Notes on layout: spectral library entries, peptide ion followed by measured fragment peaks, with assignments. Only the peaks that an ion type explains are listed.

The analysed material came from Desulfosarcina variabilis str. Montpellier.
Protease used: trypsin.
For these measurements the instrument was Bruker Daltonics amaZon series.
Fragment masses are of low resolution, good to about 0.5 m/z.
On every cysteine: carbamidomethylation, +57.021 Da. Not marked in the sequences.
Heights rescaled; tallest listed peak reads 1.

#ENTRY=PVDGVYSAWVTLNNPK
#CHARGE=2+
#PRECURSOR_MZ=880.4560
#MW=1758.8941
312.07  0.345 "b3"
358.27  0.517 "y3"
468.23  0.626 "b5"
585.42  0.536 "y5"
686.46  1.000 "y6"
771.42  0.247 "b8-H2O"
785.47  0.364 "y7"
789.38  0.719 "b8"
971.66  0.676 "y8"
1074.57  0.491 "b10"
1292.93  0.680 "y11"
1402.90  0.402 "b13"
Confidence: 99%